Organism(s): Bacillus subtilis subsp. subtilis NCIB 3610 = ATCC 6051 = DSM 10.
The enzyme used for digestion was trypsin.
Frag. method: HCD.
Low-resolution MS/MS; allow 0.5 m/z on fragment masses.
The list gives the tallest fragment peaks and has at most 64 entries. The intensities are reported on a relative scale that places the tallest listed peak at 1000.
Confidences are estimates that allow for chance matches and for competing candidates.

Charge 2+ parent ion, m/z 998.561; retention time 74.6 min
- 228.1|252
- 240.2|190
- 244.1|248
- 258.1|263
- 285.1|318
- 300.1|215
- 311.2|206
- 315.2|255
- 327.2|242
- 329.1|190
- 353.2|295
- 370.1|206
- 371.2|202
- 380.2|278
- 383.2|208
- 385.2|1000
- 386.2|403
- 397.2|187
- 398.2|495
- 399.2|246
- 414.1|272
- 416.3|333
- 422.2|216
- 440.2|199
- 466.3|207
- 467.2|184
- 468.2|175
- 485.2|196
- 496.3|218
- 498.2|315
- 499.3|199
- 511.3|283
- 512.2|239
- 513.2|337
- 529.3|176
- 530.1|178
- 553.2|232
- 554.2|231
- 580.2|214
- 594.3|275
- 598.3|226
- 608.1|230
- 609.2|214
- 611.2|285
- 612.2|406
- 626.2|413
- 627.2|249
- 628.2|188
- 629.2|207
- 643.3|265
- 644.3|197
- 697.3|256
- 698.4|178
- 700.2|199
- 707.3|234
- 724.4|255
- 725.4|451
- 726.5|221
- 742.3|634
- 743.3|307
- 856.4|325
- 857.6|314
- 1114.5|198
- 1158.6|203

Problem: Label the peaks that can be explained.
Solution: y3 (385.2) | y4 (498.2) | y5 (611.2) | y6 (725.4) | y7 (856.4) | b3 (258.1) | b4 (329.1) | b5 (416.3) | b6 (529.3) | b7 (643.3) | b8 (742.3) | y6-H2O (707.3) | b3-H2O (240.2) | b4-H2O (311.2) | b5-H2O (398.2) | b6-H2O (511.3) | b7-NH3 (626.2) | b8-H2O (724.4) | y6 iso1 (726.5) | b8 iso1 (743.3)

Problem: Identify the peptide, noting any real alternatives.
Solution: IGSASLNVPAMVMNLLPLR (secure)

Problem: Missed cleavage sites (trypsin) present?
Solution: Missed sites: 0.

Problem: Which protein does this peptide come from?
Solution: Dimodular nonribosomal peptide synthase (dhbF, P45745), residues 280 to 298.

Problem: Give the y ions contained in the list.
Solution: y3, y4, y5, y6 and y7.